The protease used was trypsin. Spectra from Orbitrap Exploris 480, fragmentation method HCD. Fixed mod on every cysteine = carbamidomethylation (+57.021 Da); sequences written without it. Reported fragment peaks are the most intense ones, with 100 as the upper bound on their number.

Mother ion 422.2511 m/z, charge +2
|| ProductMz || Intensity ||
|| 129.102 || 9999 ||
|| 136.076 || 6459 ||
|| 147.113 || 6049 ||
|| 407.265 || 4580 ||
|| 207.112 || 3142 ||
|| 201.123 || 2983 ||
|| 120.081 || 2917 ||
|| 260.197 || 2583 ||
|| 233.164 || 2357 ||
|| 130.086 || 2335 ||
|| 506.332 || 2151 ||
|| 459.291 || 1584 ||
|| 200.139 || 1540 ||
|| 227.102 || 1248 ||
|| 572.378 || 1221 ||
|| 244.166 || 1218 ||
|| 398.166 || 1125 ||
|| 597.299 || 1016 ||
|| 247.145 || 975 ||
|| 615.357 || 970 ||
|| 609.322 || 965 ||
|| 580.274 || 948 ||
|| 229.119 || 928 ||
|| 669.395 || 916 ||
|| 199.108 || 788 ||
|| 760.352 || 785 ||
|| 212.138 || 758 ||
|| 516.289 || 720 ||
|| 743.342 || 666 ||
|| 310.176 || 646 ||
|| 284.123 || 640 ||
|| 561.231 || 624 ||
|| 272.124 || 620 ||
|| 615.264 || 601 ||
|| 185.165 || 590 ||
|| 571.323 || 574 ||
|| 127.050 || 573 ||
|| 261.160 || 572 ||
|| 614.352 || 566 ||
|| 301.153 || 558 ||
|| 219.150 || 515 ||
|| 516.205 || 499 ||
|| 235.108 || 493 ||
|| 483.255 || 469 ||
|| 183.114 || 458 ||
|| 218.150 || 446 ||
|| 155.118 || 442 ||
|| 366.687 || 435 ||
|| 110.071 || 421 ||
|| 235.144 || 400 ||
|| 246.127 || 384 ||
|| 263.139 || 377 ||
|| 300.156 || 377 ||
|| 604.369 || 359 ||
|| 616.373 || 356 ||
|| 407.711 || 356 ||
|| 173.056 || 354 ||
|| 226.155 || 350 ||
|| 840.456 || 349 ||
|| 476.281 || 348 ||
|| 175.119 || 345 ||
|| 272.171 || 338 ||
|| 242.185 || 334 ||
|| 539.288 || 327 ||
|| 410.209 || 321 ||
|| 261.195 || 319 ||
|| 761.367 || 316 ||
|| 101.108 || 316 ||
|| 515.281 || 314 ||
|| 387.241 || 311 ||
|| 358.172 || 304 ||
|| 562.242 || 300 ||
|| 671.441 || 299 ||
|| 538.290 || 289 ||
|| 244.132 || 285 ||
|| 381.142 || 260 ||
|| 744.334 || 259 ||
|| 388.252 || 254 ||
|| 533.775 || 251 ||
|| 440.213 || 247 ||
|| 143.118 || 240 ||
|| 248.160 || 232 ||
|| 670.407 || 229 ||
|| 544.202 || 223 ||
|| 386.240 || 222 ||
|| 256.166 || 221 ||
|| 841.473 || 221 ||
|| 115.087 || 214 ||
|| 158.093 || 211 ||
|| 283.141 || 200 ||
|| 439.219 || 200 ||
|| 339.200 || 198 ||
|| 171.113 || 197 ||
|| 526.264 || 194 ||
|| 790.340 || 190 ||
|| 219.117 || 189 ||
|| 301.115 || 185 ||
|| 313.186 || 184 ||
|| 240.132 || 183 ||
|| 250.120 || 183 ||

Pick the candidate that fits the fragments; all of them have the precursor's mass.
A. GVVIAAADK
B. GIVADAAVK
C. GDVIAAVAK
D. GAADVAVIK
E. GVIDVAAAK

(C)

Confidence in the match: high, 99%
What each peak is:
y1: 147.11
y2: 218.15
y4: 388.25
y5: 459.29
y6: 572.38
y7: 671.44
b2: 173.06
b3: 272.12
y1-H2O: 129.10
y1-NH3: 130.09
y2-NH3: 201.12
a3: 244.13
imm. K: 101.11
Probable co-eluting peptide: AKPEGNYVFIK, charge 3, m/z 422.57; its peaks: b2 200.14, y2 260.20, y3 407.27, b5 483.26, y4 506.33, b6 597.30, y5 669.40, y7 840.46